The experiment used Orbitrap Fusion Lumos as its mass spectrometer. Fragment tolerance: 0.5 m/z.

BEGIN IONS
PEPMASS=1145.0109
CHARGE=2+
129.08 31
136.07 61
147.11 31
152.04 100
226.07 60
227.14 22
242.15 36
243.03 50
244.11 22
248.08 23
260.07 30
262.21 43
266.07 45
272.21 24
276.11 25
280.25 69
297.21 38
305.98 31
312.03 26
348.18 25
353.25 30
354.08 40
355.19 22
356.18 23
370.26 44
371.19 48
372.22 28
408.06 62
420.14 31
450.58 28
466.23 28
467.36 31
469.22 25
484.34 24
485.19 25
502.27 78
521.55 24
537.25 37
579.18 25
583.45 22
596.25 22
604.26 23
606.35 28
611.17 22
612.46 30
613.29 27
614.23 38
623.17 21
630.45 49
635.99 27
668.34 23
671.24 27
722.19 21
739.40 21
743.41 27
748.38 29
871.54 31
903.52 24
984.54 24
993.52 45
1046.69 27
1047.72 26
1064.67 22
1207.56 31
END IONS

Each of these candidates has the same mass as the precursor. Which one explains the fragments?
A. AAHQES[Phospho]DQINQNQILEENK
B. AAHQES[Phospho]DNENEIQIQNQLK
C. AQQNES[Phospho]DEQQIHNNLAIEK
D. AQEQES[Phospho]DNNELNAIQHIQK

Candidate B. b and y ions that find a matching peak: 4 for A, 11 for B, 2 for C and 2 for D.

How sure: high
Identified fragments: y4 (502.27), b3 (280.25), b4 (408.06), y5 (630.45), y3-H2O (370.26), b3-H2O (262.21), y10++ (614.23), b5 (537.25), y2-H2O (242.15), y1-H2O (129.08), b11-H3PO4 (1207.56), y1 (147.11), y7 (871.54), y2 (260.07), b6-H3PO4 (606.35), y6 (743.41), y4-NH3 (485.19), y4-H2O (484.34), y8 (984.54), b11-H3PO4++ (604.26)